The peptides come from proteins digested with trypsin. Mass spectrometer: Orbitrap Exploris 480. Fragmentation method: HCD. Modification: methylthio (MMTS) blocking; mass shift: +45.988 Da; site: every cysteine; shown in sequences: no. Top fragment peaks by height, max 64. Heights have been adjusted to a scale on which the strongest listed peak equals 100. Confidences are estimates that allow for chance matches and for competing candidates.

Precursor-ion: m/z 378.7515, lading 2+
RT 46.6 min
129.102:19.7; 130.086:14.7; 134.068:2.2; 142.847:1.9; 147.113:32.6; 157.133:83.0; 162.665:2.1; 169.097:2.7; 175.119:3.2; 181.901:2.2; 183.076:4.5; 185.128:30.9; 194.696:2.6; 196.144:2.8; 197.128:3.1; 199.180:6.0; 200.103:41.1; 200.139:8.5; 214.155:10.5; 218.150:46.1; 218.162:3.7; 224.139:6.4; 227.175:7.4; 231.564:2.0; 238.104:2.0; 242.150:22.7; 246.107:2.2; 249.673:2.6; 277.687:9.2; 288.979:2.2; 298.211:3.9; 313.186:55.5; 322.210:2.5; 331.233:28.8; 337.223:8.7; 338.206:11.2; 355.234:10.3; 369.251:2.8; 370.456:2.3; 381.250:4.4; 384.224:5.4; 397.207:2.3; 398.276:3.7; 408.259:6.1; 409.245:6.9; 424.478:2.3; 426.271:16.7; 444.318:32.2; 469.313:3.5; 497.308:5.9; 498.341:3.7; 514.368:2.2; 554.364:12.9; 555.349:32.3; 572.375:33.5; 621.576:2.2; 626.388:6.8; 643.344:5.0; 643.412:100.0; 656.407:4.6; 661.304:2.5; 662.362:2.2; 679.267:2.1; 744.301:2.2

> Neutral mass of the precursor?
755.488 Da, where the mass equals 2 times (m/z − 1.00728).

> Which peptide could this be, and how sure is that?
LAQLLAK
Certainty: very high, 99%
Alternatives: none

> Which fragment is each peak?
y1 = 147.113; y2 = 218.150; y3 = 331.233; y4 = 444.318; y5 = 572.375; y6 = 643.412; y6²⁺ = 322.210; b2 = 185.128; b3 = 313.186; b4 = 426.271; y1-H2O = 129.102; y1-NH3 = 130.086; y2-H2O = 200.139; y5-NH3 = 555.349; y6-NH3 = 626.388; b4-H2O = 408.259; b4-NH3 = 409.245; a2 = 157.133; a4 = 398.276; LL-CO internal = 199.180; AQ internal = 200.103; QL-CO internal = 214.155; LL internal = 227.175; QL internal = 242.150; LLA internal = 298.211; QLL internal = 355.234

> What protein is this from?
Vacuolar protein 8 (AXG93_4242s1210, A0A176VVL9), residues 746 to 752.

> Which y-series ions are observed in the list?
y1, y2, y3, y4, y5 and y6.

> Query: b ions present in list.
b2, b3 and b4.

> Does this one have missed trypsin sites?
There are none.